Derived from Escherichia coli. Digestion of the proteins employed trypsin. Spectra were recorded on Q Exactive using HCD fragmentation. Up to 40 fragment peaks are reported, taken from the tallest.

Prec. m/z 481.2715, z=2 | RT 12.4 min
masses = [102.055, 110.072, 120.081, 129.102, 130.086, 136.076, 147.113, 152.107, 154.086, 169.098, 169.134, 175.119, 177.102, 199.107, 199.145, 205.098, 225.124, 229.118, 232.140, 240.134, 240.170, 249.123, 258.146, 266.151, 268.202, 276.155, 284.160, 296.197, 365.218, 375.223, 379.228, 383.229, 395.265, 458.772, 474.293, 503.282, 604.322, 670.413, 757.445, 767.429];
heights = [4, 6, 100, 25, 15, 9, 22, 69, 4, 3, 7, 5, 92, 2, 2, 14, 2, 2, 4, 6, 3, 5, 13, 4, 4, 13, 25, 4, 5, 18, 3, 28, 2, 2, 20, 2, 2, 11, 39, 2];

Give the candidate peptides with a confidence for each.
GFSK[Crotonyl]VVEK - 99%

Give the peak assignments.
imm(F) = 120.081, a2 = 177.102, y6 = 757.445, int(SK[Crotonyl]V) = 383.229, y1-H2O = 129.102, int(SK[Crotonyl]) = 284.160, y1 = 147.113, y4 = 474.293, y3 = 375.223, y1-NH3 = 130.086, b2 = 205.098, y2-H2O = 258.146, y2 = 276.155, y5 = 670.413, int(SK[Crotonyl]V-H2O) = 365.218, int(SK[Crotonyl]-H2O) = 266.151, imm(E) = 102.055, int(K[Crotonyl]V) = 296.197, int(K[Crotonyl]V-CO) = 268.202, y6^2 = 379.228, int(VV) = 199.145, int(VE) = 229.118, int(K[Crotonyl]VV) = 395.265

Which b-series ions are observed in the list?
b2.

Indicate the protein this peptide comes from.
PEP-dependent dihydroxyacetone kinase, ADP-binding subunit DhaL (dhaL, P76014), residues 45 to 52.

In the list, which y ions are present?
y1, y2, y3, y4, y5 and y6.

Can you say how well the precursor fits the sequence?
The error is +0.4 ppm relative to the theoretical m/z of 481.2713.